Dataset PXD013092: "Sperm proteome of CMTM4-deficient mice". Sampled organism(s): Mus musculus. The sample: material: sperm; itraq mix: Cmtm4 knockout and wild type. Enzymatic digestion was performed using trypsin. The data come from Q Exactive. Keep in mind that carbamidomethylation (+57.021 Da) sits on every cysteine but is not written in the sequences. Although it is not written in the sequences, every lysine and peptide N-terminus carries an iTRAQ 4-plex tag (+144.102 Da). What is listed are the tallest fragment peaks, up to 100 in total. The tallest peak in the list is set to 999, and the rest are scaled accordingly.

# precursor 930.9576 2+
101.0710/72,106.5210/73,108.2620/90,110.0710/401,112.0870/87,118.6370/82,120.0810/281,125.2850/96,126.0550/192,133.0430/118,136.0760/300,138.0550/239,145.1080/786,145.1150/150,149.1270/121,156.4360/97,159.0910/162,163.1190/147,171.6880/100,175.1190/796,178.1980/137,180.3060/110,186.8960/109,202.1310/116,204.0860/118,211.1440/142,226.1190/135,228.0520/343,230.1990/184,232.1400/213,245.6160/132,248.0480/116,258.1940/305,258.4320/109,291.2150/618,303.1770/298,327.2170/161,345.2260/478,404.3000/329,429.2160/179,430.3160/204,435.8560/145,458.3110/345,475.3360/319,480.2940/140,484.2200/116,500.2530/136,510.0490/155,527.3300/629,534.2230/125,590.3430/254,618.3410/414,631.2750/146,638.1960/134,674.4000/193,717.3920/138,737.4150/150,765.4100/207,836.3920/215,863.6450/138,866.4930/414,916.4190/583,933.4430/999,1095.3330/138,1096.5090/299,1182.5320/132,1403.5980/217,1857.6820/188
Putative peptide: LSLCFYPPGYSEQR
Confidence: 99%
PTMs: only the fixed ones | Formula: C82[13C]3H125N20[15N]O24S | Calculated monoisotopic mass: 1859.8998 Da | Precursor mass error: +0.5 ppm | Matched intensity: 50% | Protein's organism: Mus musculus | Residues the ladder does not order: P8-E12
Fragment annotation:
101.07  immonium Q
112.09  immonium R-NH3
120.08  immonium F
133.04  immonium C(cam)
136.08  immonium Y
145.11  tag ion
175.12  y(1)
230.20  a(1)
258.19  b(1)
303.18  y(2)
327.22  b(2)-H2O
345.23  b(2)
430.32  a(3)
458.31  b(3)
534.22  int(PGYSE)
590.34  a(4)
618.34  b(4)
631.28  int(PPGYSE)
737.42  a(5)
765.41  b(5)
836.39  y(7)
916.42  y(8)-NH3
933.44  y(8)
1096.51  y(9)
1403.60  y(11)